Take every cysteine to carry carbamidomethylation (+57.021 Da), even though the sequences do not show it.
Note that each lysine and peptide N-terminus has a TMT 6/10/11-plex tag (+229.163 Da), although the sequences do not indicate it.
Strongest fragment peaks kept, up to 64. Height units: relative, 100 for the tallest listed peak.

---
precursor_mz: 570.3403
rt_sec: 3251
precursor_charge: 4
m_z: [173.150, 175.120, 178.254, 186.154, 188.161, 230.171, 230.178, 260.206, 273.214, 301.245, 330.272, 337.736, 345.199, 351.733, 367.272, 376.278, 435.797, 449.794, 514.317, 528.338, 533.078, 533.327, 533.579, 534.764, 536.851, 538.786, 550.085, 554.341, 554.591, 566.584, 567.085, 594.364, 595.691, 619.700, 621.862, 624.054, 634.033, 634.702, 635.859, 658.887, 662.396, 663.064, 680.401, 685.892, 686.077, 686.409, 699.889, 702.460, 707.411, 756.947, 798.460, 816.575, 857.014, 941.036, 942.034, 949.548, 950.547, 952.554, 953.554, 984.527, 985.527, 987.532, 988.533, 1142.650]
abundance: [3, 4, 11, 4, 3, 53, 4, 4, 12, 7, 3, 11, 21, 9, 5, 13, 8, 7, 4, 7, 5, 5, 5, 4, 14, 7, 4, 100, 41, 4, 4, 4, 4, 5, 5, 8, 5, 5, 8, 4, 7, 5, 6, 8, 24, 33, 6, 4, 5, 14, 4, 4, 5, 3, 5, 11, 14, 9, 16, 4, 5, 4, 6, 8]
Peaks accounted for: 230.171 whole tag, 345.199 b1, 351.733 b2²⁺, 367.272 y2²⁺, 376.278 y1, 449.794 b4²⁺, 514.317 b5²⁺, 554.341 p-CH4SO⁴⁺, 554.591 p-CH4SO⁴⁺+i, 635.859 b7²⁺, 699.889 b8²⁺, 702.460 b2, 816.575 y3-CH4SO, 1142.650 b6
Interpretation: DKPVEDQQM(+15.99)KK, 0.90
Calculated mass: 2277.3174 Da | Precursor mass error: +6.4 ppm | Protein match: Peptidyl-prolyl cis-trans isomerase (Dhaf_2997, B8FYU7) | Protein positions: 153-163 | Taxon: Desulfitobacterium hafniense | Precursor neutral mass: 2277.332 Da

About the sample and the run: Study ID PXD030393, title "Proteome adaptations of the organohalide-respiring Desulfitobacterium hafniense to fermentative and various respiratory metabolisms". The sample analysed here came from Desulfitobacterium hafniense DCB-2. Sample details: strain: DCB-2; material: cells; extract: OFF-Gel peptide fraction; fraction: 07. Proteolysis was carried out with trypsin. Precursors were fragmented using HCD; instrument: Orbitrap Fusion Lumos.